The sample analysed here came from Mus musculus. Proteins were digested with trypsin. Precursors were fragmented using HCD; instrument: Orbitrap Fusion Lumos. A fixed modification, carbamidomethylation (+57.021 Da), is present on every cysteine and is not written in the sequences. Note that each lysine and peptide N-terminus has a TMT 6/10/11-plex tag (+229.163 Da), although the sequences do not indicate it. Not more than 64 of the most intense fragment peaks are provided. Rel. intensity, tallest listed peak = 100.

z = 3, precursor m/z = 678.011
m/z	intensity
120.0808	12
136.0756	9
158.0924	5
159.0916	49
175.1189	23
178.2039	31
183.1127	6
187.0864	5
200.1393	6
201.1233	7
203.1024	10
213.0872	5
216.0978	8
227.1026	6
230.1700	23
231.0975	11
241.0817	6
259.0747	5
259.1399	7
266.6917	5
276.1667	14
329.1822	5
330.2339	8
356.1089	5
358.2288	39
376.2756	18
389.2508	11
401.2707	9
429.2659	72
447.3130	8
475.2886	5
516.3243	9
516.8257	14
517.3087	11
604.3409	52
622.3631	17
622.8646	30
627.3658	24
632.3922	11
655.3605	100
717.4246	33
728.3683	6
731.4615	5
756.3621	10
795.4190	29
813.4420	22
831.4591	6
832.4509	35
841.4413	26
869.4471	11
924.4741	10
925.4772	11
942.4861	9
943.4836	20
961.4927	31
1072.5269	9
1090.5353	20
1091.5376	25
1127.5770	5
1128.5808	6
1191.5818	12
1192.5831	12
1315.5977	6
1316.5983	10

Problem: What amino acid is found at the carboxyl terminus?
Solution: R, that is, arginine.

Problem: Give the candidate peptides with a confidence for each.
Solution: QAPEWTEEDLSQLTR
Confidence: near certain

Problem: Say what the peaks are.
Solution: 158.0924 is y1-NH3; 159.0916 is Imm-W; 175.1189 is y1; 183.1127 is internal LS-H2O; 201.1233 is internal LS; 203.1024 is internal TE-CO; 213.0872 is internal TE-H2O; 216.0978 is internal SQ; 227.1026 is internal PE; 230.1700 is whole tag; 231.0975 is internal TE; 259.1399 is y2-NH3; 276.1667 is y2; 329.1822 is internal LSQ; 330.2339 is a1; 358.2288 is b1; 389.2508 is y3; 401.2707 is a2; 429.2659 is b2; 517.3087 is y4; 604.3409 is y5; 627.3658 is a4; 655.3605 is b4; 717.4246 is y6; 813.4420 is a5; 832.4509 is y7; 841.4413 is b5; 924.4741 is b6-H2O; 925.4772 is b6-H2O isotope; 942.4861 is b6; 943.4836 is y8-H2O; 961.4927 is y8; 1072.5269 is y9-H2O; 1090.5353 is y9; 1091.5376 is y9 isotope; 1191.5818 is y10; 1192.5831 is y10 isotope; 1315.5977 is b9

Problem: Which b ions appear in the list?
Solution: b1, b2, b4, b5, b6 and b9.

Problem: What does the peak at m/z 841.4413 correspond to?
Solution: m/z 841.4413 is assigned as b5, that is, the first 5 residues (QAPEW), charge 1+.